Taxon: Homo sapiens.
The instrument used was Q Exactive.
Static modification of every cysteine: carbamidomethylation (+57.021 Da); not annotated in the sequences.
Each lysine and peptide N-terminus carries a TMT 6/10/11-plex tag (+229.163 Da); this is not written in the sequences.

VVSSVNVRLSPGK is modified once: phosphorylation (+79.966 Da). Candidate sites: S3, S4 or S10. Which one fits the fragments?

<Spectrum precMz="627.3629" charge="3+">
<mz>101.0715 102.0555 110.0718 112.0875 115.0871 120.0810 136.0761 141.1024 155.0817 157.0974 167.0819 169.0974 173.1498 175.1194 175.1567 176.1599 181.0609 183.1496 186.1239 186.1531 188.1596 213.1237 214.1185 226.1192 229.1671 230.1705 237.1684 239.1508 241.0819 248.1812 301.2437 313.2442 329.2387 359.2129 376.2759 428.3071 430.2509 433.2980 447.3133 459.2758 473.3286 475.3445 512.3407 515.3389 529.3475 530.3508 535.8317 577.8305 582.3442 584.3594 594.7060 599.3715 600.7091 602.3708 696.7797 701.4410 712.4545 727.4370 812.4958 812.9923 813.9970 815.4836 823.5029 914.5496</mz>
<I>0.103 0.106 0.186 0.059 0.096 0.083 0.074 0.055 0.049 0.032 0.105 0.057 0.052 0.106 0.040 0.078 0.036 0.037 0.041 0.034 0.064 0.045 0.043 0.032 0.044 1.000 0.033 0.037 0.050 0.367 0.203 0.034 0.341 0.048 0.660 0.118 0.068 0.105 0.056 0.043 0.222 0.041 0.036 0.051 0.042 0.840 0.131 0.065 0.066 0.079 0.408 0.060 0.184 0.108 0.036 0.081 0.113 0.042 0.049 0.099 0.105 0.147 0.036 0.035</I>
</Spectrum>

ion(s): b8++ at 535.8317, b4 at 602.3708 and b6 at 815.4836 | fits: S10 | does not fit: S4. Ion evidence (b8++ at 535.8317, b4 at 602.3708 and b6 at 815.4836) fits S10, not S3. S10 carries the modification: VVSSVNVRLS[+79.9663]PGK.

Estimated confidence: near certain
Assigned peaks:
  112.0875 imm(R-NH3)
  155.0817 internal PG
  186.1239 internal VN-CO
  214.1185 internal VN
  230.1705 tag ion
  301.2437 a1
  329.2387 b1
  376.2759 y1
  428.3071 b2
  433.2980 y2
  512.3407 y3-H2O
  515.3389 b3
  530.3508 y3
  535.8317 b8++
  584.3594 b4-H2O
  594.7060 prec-H3PO4+++
  599.3715 y4-H3PO4
  602.3708 b4
  701.4410 b5
  712.4545 y5-H3PO4
  727.4370 y12-H3PO4++
  815.4836 b6
  914.5496 b7